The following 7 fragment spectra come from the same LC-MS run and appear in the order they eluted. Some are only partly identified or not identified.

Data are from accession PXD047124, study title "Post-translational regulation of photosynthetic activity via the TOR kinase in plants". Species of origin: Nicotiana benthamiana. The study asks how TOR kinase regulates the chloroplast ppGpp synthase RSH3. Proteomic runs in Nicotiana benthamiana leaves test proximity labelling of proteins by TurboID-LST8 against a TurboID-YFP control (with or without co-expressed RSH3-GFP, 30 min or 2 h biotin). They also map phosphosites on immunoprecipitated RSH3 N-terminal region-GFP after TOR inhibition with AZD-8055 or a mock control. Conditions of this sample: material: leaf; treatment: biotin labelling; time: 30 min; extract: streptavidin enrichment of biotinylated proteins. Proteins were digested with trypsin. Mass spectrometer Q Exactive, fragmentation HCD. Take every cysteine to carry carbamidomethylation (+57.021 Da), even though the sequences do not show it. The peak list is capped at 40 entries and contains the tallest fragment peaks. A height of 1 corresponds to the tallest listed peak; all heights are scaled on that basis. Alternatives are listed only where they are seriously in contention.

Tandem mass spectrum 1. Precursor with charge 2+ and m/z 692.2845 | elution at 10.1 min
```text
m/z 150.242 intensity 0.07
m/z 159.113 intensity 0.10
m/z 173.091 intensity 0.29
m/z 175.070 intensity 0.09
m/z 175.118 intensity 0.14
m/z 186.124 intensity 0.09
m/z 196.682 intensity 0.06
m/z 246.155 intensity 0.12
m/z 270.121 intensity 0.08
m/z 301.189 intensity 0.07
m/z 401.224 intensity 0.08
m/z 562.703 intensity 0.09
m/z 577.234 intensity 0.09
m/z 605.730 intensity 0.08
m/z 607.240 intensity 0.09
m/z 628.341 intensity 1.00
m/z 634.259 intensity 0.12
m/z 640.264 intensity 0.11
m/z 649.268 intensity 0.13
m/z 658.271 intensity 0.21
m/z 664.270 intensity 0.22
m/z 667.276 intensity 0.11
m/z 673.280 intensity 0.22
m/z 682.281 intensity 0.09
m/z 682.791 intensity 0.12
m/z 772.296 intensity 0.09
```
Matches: unassigned

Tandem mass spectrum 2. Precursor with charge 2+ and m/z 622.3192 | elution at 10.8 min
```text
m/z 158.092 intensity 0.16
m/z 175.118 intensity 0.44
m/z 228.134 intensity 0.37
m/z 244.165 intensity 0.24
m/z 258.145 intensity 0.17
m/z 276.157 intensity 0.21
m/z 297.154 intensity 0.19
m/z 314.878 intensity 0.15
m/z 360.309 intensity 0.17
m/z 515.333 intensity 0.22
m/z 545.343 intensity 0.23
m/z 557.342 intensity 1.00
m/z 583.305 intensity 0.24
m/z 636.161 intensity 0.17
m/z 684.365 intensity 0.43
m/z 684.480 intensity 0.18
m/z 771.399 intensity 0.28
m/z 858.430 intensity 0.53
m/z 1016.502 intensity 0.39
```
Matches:
  LNSASSPAASNPK (90%)
Formula: C51H86N16O20 | Backbone bonds with an ion: 5 of 12 | Protein match: Protein TSS isoform X1 (LOC107776855, A0A1S3YJJ8)
Matched peaks: b2 (228.134), y2 (244.165), b3-H2O (297.154), y7 (684.365), y8 (771.399), y9 (858.430), y11 (1016.502)

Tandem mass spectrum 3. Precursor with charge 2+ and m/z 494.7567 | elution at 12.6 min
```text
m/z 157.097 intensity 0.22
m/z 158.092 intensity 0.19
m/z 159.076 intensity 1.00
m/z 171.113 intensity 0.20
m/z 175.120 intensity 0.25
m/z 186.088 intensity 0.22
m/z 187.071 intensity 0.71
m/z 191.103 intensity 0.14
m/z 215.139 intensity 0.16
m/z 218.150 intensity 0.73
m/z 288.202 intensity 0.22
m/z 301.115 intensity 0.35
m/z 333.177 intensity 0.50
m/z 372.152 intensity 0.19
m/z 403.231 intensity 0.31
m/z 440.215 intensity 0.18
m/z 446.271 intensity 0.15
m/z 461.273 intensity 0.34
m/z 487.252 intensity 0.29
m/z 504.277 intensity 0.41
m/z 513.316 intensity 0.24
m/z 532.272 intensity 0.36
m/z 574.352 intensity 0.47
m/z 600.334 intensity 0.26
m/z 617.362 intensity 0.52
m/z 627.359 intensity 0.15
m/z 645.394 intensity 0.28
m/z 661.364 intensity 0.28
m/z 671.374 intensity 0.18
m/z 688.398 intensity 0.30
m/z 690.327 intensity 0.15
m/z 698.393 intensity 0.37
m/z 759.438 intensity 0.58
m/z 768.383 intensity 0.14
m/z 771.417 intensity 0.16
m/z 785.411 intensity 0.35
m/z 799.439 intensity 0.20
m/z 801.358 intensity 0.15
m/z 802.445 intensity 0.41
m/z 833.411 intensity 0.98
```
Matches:
  DANATLDIR (40%)
  DAANTLDIR (30%)
  DAANLTDIR (5%)
  something unlisted (25%)
Matched peaks (best match): y1-NH3 (158.092), a2 (159.076), y1 (175.120), b2 (187.071), y2 (288.202), b3 (301.115), b4 (372.152), y3 (403.231), y5-NH3 (600.334), y5 (617.362), y6-NH3 (671.374), y6 (688.398), y7-NH3 (785.411), y7 (802.445)

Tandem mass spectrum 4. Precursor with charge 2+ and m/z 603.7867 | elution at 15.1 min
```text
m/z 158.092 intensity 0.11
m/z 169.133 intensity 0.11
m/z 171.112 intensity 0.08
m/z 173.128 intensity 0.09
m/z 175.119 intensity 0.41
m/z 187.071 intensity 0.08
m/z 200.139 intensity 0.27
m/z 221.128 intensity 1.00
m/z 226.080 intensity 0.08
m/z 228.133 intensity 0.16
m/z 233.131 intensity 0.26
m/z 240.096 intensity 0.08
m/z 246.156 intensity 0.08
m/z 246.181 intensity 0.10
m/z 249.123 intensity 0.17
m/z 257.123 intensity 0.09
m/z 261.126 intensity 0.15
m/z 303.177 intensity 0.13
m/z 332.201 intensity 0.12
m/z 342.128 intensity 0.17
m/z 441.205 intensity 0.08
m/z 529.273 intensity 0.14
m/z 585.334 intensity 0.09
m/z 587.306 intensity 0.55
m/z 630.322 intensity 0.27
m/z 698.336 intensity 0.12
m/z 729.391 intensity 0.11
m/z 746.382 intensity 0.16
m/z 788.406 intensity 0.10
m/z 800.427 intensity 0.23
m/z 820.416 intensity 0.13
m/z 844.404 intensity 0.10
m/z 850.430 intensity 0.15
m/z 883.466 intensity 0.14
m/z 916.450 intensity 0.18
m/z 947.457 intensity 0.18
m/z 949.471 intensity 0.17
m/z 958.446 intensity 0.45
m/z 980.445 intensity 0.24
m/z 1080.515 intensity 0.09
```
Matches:
  TFNEQPDEVK (75%)
  something unlisted (25%)
Matched peaks: a2 (221.128), y2 (246.181), b2 (249.123), int. PDE (342.128), y5 (587.306), y6-NH3 (698.336), y7 (844.404), y8 (958.446)

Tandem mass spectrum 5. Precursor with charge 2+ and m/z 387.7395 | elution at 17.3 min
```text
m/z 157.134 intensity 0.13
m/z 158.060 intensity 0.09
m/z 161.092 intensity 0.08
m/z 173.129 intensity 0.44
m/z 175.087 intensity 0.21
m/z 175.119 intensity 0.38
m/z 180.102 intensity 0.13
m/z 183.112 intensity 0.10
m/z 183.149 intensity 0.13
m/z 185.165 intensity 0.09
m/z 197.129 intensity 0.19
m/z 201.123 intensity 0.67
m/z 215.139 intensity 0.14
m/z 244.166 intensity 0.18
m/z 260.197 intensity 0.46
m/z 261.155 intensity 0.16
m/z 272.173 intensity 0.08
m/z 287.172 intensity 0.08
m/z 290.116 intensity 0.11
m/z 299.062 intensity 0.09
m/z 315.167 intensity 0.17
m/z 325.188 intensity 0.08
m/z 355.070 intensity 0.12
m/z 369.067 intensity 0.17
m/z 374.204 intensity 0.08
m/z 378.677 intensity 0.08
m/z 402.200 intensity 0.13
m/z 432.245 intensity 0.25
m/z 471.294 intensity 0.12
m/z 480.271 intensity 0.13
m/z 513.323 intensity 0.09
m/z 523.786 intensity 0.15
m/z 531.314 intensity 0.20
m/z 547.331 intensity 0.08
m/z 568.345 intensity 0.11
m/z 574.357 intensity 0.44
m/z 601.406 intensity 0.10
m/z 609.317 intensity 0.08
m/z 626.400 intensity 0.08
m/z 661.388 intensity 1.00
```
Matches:
  ISSGGLLK (75%)
  something unlisted (25%)
Matched peaks: a2 (173.129), b2-H2O (183.112), b2 (201.123), y5^2+ (244.166), y2 (260.197), int. SGGL (315.167), a5 (374.204), b5 (402.200), y6 (574.357), y7 (661.388)

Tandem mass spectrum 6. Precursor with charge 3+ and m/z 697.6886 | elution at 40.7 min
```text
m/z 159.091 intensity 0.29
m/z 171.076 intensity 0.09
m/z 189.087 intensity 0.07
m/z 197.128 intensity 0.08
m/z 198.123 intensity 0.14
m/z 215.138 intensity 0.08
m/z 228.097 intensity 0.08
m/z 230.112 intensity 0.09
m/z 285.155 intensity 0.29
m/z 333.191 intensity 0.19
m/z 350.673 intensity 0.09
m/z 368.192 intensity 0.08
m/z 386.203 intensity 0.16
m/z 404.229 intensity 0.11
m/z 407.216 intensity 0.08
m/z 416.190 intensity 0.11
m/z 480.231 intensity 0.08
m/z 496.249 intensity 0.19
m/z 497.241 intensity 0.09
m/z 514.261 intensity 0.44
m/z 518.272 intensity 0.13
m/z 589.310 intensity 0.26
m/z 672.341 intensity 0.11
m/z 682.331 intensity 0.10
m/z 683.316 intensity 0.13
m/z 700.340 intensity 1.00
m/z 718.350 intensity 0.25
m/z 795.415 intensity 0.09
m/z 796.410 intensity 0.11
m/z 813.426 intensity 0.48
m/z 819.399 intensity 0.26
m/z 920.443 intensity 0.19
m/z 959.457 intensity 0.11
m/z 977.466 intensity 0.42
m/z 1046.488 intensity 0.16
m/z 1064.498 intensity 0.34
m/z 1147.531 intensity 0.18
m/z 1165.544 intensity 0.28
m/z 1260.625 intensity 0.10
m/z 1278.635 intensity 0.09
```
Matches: none found

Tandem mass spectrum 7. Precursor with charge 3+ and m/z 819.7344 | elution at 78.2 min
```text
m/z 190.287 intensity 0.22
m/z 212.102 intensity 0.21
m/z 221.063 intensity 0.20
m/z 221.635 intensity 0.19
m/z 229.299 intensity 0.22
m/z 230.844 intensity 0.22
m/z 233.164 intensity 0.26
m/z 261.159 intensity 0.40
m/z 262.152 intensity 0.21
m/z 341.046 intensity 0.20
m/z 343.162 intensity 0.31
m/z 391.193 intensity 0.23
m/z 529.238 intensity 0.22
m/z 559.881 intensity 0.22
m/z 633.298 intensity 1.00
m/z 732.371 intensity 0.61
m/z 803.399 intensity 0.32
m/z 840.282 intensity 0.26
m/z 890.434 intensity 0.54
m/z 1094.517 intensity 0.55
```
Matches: unidentified